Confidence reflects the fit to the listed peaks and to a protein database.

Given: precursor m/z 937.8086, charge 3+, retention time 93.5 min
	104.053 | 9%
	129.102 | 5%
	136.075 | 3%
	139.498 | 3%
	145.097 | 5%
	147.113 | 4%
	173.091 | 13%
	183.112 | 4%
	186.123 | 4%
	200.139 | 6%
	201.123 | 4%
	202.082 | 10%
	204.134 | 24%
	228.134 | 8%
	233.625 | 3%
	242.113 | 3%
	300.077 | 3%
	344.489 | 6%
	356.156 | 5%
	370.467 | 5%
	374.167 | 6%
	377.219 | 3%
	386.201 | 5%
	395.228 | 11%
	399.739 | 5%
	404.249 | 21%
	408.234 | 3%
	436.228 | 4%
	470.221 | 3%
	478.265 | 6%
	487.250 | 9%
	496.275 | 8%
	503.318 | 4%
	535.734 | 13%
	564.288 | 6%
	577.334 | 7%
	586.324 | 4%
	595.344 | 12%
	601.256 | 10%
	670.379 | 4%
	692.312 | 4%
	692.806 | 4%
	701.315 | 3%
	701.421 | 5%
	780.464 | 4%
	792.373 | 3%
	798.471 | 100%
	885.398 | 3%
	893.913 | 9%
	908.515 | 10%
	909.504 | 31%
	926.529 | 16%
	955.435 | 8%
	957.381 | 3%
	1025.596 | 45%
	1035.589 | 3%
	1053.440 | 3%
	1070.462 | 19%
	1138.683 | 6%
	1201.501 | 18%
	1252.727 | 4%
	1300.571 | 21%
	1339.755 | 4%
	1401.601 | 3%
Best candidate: IANHQNNYDMVTASNIVQPPTVTVGK
Probability: 99%
Modified residues: none | Elemental formula: C121H195N35O40S | Monoisotopic mass: 2810.4021 Da | Precursor mass error: +0.7 ppm | Bond coverage: 19 of 25 | Order not fixed by the main ion series: I1-H4, P20-T21, T23-V24
Peak identities:
ion	m/z
Imm-M	104.053
y1-H2O	129.102
Imm-Y	136.075
internal TA-CO	145.097
y1	147.113
internal TA	173.091
internal VT-H2O	183.112
y2-H2O	186.123
internal NI-CO	200.139
internal VT	201.123
internal SN	202.082
y2	204.134
internal NI	228.134
internal TASN	374.167
internal ASNI	386.201
internal PPTV	395.228
y8++	399.739
y4	404.249
a4	408.234
b4	436.228
internal PPTVT	496.275
y5	503.318
b9++	535.734
b5	564.288
internal PPTVTV	595.344
b10++	601.256
y13++	670.379
b12-H2O++	692.312
b12-NH3++	692.806
b12++	701.315
y7	701.421
y8-H2O	780.464
b7	792.373
y8	798.471
b16-NH3++	885.398
b16++	893.913
y9-H2O	908.515
y9-NH3	909.504
y9	926.529
b8	955.435
y10	1025.596
b9-NH3	1053.440
b9	1070.462
y11	1138.683
b10	1201.501
y12	1252.727
b11	1300.571
y13	1339.755

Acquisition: Sample details: material: cell-free expression reaction (PURE system); time: 16 h at 37 °C; extract: tryptic digest. Proteins were proteolysed with trypsin. Note that the instrument was Q Exactive.